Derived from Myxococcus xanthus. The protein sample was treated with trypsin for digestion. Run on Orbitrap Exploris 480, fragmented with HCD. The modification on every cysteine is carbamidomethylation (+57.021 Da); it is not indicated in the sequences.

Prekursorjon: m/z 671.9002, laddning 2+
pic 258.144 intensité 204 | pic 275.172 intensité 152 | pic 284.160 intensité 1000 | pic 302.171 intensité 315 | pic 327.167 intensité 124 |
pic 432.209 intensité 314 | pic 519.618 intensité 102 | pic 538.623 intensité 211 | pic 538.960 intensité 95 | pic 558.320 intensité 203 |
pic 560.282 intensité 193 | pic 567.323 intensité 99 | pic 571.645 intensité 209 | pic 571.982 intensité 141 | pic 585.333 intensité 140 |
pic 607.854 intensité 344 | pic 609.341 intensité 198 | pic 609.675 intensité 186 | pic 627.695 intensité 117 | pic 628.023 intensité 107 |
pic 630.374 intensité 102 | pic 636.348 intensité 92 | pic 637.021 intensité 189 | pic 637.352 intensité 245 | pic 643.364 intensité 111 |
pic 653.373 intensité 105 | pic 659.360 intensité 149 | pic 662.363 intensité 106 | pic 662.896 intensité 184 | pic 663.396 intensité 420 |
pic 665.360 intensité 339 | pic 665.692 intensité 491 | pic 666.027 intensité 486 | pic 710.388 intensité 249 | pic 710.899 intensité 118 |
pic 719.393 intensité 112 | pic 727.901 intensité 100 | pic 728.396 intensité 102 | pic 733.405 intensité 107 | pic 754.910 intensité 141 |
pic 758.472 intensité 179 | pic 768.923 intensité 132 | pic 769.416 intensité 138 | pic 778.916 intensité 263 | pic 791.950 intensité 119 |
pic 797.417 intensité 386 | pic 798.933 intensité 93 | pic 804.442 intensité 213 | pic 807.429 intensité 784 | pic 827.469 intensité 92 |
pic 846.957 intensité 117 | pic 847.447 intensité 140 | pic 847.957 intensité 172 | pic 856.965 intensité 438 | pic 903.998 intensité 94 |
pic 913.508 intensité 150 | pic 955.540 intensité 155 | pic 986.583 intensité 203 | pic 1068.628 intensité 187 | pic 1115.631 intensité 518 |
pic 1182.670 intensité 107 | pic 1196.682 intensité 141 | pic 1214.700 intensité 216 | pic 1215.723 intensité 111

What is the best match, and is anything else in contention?
KVEEVKELLQK (secure, 99%)

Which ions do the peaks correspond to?
m/z 258.14: y2-17
m/z 275.17: y2
m/z 284.16: b5-18^2+
m/z 558.32: y9^2+
m/z 567.32: b5-18
m/z 585.33: b5
m/z 607.85: y10^2+
m/z 630.37: y5
m/z 662.90: precursor-18^2+
m/z 663.40: precursor-17^2+
m/z 758.47: y6
m/z 955.54: b8
m/z 986.58: y8
m/z 1068.63: b9
m/z 1115.63: y9
m/z 1196.68: b10
m/z 1214.70: y10

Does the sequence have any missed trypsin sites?
2 (after K1 and K6).

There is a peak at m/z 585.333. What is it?
You are looking at b5 at m/z 585.333, which corresponds to the first 5 residues (KVEEV), charge 1+.

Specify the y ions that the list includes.
y2, y5, y6, y8, y9 and y10.